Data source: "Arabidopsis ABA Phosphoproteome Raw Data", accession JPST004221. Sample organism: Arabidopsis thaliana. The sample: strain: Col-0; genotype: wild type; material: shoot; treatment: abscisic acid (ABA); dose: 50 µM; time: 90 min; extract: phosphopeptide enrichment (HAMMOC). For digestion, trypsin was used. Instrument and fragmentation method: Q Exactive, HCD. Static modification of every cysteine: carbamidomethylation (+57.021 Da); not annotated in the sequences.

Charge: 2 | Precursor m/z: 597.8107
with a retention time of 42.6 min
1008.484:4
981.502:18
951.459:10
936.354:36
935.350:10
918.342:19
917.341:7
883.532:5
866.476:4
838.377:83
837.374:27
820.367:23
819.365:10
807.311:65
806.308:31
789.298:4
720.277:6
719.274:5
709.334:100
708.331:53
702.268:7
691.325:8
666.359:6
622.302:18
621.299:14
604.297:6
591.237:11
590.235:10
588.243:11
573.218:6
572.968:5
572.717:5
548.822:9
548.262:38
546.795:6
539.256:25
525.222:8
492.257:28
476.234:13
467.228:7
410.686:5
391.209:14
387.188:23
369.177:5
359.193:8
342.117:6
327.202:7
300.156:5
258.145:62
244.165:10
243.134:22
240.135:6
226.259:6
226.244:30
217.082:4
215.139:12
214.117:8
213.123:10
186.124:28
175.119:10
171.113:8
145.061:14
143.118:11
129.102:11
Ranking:
  NVDSIIKT[+79.9663]PK: 0.90
Modified residues: phosphorylation on T8 | Calculated mass: 1193.6057 Da | Error: +1.0 ppm
What each peak is:
  244.165 y2 +PK
  666.359 y5 +IKT[+79.9663]
  866.476 y7 +SI
  981.502 y8 +D
  214.117 b2 +NV
  951.459 b8
  476.234 b8^2
  129.102 y1-18
  327.202 y3-98
  883.532 y8-98
  467.228 b8-18^2
  186.124 a2
  548.822 p-98^2